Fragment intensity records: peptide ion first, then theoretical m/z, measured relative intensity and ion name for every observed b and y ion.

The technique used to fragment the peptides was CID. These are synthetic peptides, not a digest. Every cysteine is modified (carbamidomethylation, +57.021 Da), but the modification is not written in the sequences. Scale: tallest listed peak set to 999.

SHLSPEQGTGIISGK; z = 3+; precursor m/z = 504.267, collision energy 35
204.134 83 "y2"
213.111 28 "b4^2+"
225.098 416 "b2"
261.637 139 "b5^2+"
291.166 333 "y3"
326.158 583 "b6^2+"
338.182 389 "b3"
366.716 139 "y8^2+"
390.188 999 "b7^2+"
404.250 389 "y4"
418.698 222 "b8^2+"
425.214 527 "b4"
430.745 444 "y9^2+"
469.222 777 "b9^2+"
495.267 389 "y10^2+"
517.334 194 "y5"
522.267 111 "b5"
543.793 83 "y11^2+"
554.275 389 "b11^2+"
574.356 638 "y6"
587.309 55 "y12^2+"
610.817 250 "b12^2+"
643.851 55 "y13^2+"
651.310 943 "b6"
654.333 250 "b13^2+"
675.404 166 "y7"
682.844 55 "b14^2+"
732.425 611 "y8"
779.368 222 "b7"
836.390 55 "b8"
860.484 83 "y9"

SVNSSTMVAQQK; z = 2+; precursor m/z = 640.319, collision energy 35
187.108 30 "b2"
275.171 100 "y2"
301.151 70 "b3"
388.183 110 "b4"
403.230 420 "y3"
474.267 999 "y4"
475.215 220 "b5"
490.247 10 "y9^2+"
547.269 869 "y10^2+"
573.336 430 "y5"
576.262 60 "b6"
596.803 20 "y11^2+"
704.376 340 "y6"
707.303 90 "b7"
805.424 509 "y7"
806.371 410 "b8"
877.408 280 "b9"
892.456 280 "y8"
979.488 230 "y9"
1005.467 150 "b10"
1093.531 330 "y10"
1133.526 120 "b11"

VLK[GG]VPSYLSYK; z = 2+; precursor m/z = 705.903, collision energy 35
397.208 30 "y3"
455.298 460 "b3"
510.292 30 "y4"
554.366 440 "b4"
599.827 639 "y9^2+"
651.419 10 "b5"
656.369 130 "y10^2+"
673.356 30 "y5"
760.388 20 "y6"
857.440 999 "y7"
901.514 20 "b7"
956.509 619 "y8"
1014.598 30 "b8"
1101.630 10 "b9"
1198.647 70 "y9"

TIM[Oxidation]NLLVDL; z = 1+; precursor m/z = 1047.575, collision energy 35
459.281 40 "y4"
476.217 30 "b4"
572.365 150 "y5"
589.301 300 "b5"
686.408 40 "y6"
702.385 549 "b6"
801.454 999 "b7"
833.444 100 "y7"
916.481 629 "b8"

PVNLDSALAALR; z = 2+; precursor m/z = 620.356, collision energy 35
197.128 130 "b2"
288.203 90 "y2"
311.171 350 "b3"
359.240 180 "y3"
408.732 20 "y8^2+"
424.255 210 "b4"
430.277 350 "y4"
522.296 70 "y10^2+"
539.282 360 "b5"
543.361 290 "y5"
571.830 40 "y11^2+"
614.398 180 "y6"
626.314 20 "b6"
697.352 80 "b7"
701.430 539 "y7"
810.436 120 "b8"
816.457 939 "y8"
881.473 90 "b9"
929.541 330 "y9"
952.510 70 "b10"
1043.584 999 "y10"
1065.594 50 "b11"
1142.653 70 "y11"

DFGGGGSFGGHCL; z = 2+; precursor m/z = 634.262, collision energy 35
263.103 200 "b2"
292.133 90 "y2"
320.124 110 "b3"
345.655 10 "y6^2+"
377.146 140 "b4"
389.171 70 "y7^2+"
429.191 120 "y3"
434.167 150 "b5"
446.193 120 "y9^2+"
474.703 70 "y10^2+"
486.213 260 "y4"
488.699 30 "b11^2+"
491.188 170 "b6"
503.214 999 "y11^2+"
543.234 869 "y5"
568.714 599 "b12^2+"
576.748 360 "y12^2+"
578.221 340 "b7"
690.303 649 "y6"
725.289 260 "b8"
777.335 320 "y7"
782.310 100 "b9"
834.356 370 "y8"
839.332 40 "b10"
891.378 390 "y9"
948.399 340 "y10"
976.391 110 "b11"
1005.421 879 "y11"
1136.421 30 "b12"

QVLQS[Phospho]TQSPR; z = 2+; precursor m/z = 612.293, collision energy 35
175.119 140 "y1"
228.134 240 "b2"
272.172 879 "y2"
294.659 50 "y5^2+"
341.218 300 "b3"
359.204 889 "y3"
378.158 40 "y6^2+"
442.187 999 "y7^2+"
469.277 230 "b4"
487.262 310 "y4"
498.729 959 "y8^2+"
548.263 280 "y9^2+"
588.310 340 "y5"
636.275 110 "b5"
737.323 90 "b6"
755.308 979 "y6"
865.382 170 "b7"
883.367 130 "y7"
952.414 50 "b8"
996.451 529 "y8"
1049.466 80 "b9"
1095.519 50 "y9"

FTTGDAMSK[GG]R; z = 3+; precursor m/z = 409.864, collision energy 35
175.119 30 "y1"
249.123 170 "b2"
252.648 50 "y3^2+"
318.168 60 "y4^2+"
353.687 150 "y5^2+"
417.257 40 "y2"
439.711 50 "y7^2+"
490.235 999 "y8^2+"
504.289 260 "y3"
522.219 40 "b5"
540.759 180 "y9^2+"
593.257 70 "b6"
635.329 30 "y4"
706.366 30 "y5"

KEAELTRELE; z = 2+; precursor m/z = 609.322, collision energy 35
258.145 80 "b2"
261.145 30 "y2"
329.182 30 "b3"
414.732 40 "b7^2+"
458.225 60 "b4"
479.254 220 "b8^2+"
535.796 999 "b9^2+"
545.275 110 "y9^2+"
546.288 150 "y4"
571.309 120 "b5"
647.336 400 "y5"
672.356 40 "b6"
760.420 470 "y6"
828.457 70 "b7"
889.463 260 "y7"
957.500 80 "b8"
960.500 959 "y8"
1070.584 60 "b9"
1089.542 869 "y9"

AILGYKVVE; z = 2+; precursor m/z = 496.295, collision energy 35
148.060 50 "y1"
185.128 320 "b2"
247.129 50 "y2"
298.213 160 "b3"
355.234 60 "b4"
404.234 350 "y7^2+"
422.768 40 "b8^2+"
460.776 30 "y8^2+"
474.292 70 "y4"
518.297 40 "b5"
637.356 110 "y5"
646.392 10 "b6"
694.377 539 "y6"
745.461 100 "b7"
807.461 999 "y7"
844.529 280 "b8"